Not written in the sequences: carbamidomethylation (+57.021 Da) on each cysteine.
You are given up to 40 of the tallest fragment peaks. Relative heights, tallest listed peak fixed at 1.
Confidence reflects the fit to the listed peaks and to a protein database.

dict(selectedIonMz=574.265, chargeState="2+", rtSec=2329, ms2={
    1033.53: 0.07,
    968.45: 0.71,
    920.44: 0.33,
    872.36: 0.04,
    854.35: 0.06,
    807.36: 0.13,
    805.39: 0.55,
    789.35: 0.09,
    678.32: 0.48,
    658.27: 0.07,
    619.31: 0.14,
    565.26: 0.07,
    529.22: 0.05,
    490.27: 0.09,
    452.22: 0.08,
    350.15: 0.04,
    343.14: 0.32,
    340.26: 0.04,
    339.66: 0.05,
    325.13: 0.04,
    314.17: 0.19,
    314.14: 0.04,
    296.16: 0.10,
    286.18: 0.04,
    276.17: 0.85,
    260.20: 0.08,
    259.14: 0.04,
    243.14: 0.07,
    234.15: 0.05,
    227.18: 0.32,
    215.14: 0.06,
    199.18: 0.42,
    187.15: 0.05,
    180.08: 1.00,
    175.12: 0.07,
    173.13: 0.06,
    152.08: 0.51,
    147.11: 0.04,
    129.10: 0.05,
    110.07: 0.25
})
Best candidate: (ac)-HYWEVDTR, probability 99%
Modifications: acetylation on the N-terminus
Explained intensity: 63%
Bonds covered: 6 of 7
Precursor neutral mass: 1146.515 Da
Order taken from the database: V5-D6
Peak identities:
175.12,y1
276.17,y2
490.27,y4
619.31,y5
805.39,y6
968.45,y7
180.08,b1
343.14,b2
529.22,b3
658.27,b4
872.36,b6
259.14,y2-NH3
325.13,b2-H2O
854.35,b6-H2O
152.08,a1
565.26,parent-H2O++
350.15,YW internal
110.07,Imm-H

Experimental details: The sample analysed here came from Homo sapiens. Proteolysis was carried out with trypsin. Ion dissociation was performed by HCD.